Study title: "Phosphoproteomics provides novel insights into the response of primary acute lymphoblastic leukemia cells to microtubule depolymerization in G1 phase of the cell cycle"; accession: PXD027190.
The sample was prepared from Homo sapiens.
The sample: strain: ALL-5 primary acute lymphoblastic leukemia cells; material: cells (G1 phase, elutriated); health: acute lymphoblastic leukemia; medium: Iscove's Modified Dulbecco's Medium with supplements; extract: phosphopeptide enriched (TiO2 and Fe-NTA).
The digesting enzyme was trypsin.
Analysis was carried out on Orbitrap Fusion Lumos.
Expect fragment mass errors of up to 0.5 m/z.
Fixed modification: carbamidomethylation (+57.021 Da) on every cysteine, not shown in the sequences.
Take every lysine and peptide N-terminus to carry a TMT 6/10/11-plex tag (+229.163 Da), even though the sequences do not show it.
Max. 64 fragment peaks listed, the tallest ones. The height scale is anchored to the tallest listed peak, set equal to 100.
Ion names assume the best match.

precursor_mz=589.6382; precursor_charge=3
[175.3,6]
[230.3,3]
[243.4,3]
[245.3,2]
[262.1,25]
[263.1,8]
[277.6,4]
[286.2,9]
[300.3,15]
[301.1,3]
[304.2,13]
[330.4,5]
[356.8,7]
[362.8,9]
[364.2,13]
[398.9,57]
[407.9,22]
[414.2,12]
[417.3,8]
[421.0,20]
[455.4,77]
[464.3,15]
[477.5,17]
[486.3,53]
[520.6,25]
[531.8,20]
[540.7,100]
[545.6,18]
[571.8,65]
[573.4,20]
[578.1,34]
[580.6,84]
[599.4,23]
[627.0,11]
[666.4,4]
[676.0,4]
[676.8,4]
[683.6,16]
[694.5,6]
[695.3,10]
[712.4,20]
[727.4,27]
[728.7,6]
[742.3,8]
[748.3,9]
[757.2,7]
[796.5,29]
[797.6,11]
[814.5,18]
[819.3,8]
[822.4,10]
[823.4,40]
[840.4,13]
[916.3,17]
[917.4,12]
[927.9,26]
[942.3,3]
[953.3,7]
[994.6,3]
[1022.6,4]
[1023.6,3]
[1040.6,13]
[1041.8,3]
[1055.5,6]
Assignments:
- y1, 175.3
- y2-H2O, 286.2
- y2, 304.2
- a1, 330.4
- y5 2+, 356.8
- b5 2+, 407.9
- y3, 417.3
- y6 2+, 421.0
- b6-H2O 2+, 455.4
- b6 2+, 464.3
- y7 2+, 477.5
- b2 or y4-H3PO4, 486.3
- y8 2+, 520.6
- b3, 599.4
- b9-H3PO4 2+, 627.0
- b9 2+, 676.0
- b10-H3PO4 2+, 683.6
- y5-NH3, 695.3
- y5, 712.4
- b4, 727.4
- y6-H3PO4, 742.3
- b5-H2O, 796.5
- b5-H2O 13C, 797.6
- b5, 814.5
- y6-H2O, 822.4
- y6, 840.4
- y7, 953.3
- y8-H2O, 1022.6
- y8-H2O 13C, 1023.6
- y8, 1040.6
- b7, 1055.5
First choice: QQIQSIQQS(+79.97)IER, very high
Mods: phosphorylation on S9
Monoisotopic mass: 1765.8927 Da
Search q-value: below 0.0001
Protein match: NHP2-like protein 1 (SNU13, P55769)
Location: 114-125
Organism: Homo sapiens
Observed mass: 1765.893 Da
Stretches of unproven order: Q1-I3, Q8-S9